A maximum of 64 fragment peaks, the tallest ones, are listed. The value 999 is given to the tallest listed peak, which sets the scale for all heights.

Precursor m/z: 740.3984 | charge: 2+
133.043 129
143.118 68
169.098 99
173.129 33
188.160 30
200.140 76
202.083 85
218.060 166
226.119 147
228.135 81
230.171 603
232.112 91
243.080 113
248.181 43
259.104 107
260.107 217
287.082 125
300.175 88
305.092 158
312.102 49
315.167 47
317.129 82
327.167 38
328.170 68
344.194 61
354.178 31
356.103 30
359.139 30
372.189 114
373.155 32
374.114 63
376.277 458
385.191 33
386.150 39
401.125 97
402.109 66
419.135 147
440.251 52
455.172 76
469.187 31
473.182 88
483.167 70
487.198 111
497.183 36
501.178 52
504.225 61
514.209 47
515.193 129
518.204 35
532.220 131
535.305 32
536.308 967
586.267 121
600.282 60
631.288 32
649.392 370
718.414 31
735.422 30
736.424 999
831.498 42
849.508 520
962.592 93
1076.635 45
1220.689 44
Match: VC[Carbamidomethyl]GSNLLSIC[Carbamidomethyl]K[TMT6plex] (99%)
Modifications: carbamidomethylation on C2, carbamidomethylation on C10 and a TMT 6/10/11-plex tag on K11
Theoretical neutral mass: 1478.7788 Da
Precursor mass error: +2.3 ppm
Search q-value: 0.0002
Protein match: Myelin proteolipid protein (Plp1, P60202)
Residues: 219-229
Explained peaks:
133.043,imm(C(cam))
200.140,internal-NL-28
202.083,internal-SN
218.060,internal-C[Carbamidomethyl]G
228.135,internal-NL
230.171,whole tag
232.112,a2
259.104,internal-GSN
260.107,b2
287.082,internal-C[Carbamidomethyl]GS-18
305.092,internal-C[Carbamidomethyl]GS
315.167,internal-SNL
317.129,b3
372.189,internal-GSNL
376.277,y1
386.150,b4-18
419.135,internal-C[Carbamidomethyl]GSN
501.178,b5-17
518.204,b5
536.308,y2
631.288,b6
649.392,y3
718.414,y4-18
736.424,y4
831.498,y5-18
849.508,y5
962.592,y6
1076.635,y7
1220.689,y9

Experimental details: Species: Mus musculus. The sample: material: spinal cord, Triton X-100 insoluble fraction; extract: 0.5% Triton X-100 insoluble fraction. The proteins were cleaved with trypsin. The mass spectrometer was Orbitrap Fusion Lumos.